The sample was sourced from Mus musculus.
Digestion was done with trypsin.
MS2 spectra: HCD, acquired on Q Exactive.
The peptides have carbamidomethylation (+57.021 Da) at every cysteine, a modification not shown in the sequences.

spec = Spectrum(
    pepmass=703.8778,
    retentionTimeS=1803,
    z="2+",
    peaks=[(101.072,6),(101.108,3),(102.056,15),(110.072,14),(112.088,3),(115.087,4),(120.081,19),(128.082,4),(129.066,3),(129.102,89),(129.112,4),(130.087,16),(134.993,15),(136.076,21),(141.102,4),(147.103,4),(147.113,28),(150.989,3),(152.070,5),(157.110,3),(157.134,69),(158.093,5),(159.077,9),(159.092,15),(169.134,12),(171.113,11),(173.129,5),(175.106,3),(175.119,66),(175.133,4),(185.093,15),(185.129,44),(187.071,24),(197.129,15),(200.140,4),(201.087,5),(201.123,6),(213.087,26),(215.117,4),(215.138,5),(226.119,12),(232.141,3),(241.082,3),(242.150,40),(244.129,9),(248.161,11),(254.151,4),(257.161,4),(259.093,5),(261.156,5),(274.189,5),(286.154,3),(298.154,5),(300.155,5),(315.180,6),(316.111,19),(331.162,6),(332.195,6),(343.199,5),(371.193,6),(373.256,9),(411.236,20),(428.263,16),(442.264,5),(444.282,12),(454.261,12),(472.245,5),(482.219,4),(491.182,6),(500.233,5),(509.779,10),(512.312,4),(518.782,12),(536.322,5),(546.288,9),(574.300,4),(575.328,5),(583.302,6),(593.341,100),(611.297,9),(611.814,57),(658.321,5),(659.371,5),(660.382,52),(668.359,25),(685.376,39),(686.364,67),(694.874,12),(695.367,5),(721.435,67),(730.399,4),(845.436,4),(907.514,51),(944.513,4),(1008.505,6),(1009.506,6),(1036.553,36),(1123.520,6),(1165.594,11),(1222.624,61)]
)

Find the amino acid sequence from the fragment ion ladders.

The 2+ precursor at m/z 703.8778 corresponds to a neutral mass of 1405.741 Da.

Take water plus a proton (19.018) as the start and read the y series from the C-terminus:
y1 175.119: +156.101 = R
y2 274.189: +99.070 = V
y3 373.256: +99.067 = V
y4 536.322: +163.066 = Y
y5 593.341: +57.019 = G
y6 721.435: +128.094 = K
y7 907.514: +186.079 = W
y8 1036.553: +129.039 = E
y9 1165.594: +129.041 = E
y10 1222.624: +57.030 = G
Final y -> MH+: 184.12 = a mass that would fit A + L/I

The b ions, taken from the N-terminus, build up from a proton (1.007):
b2 185.129: +184.122 = a mass that would fit A + L/I
b3 242.150: +57.021 = G
b4 371.193: +129.043 = E
b5 500.233: +129.040 = E

These steps get as far as (184.122 Da)GEEWKGYVVR, leaving the gaps open.

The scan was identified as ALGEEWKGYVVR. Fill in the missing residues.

AL accounts for the 184.122 gap (calc. 184.121).
Its calculated mass is 1405.735 Da, and the precursor gives 1405.741.

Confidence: 0.99
Matched peaks:
101.108,immonium K
102.056,immonium E
112.088,immonium R-NH3
129.112,immonium R
136.076,immonium Y
157.110,y1-H2O
157.134,a2
158.093,y1-NH3
159.077,internal GE-CO
159.092,immonium W
171.113,internal LG
175.119,y1
185.129,b2
187.071,internal GE
241.082,internal EE-H2O
242.150,b3
257.161,y2-NH3
259.093,internal EE
274.189,y2
300.155,internal LGE
315.180,internal WK
343.199,a4
371.193,b4
373.256,y3
454.261,y7 2+
482.219,b5-H2O
500.233,b5
509.779,y8-H2O 2+
518.782,y8 2+
536.322,y4
574.300,y9-H2O 2+
583.302,y9 2+
593.341,y5
611.814,y10 2+
668.359,y11 2+
694.874,parent-H2O 2+
695.367,parent-NH3 2+
721.435,y6
907.514,y7
1036.553,y8
1165.594,y9
1222.624,y10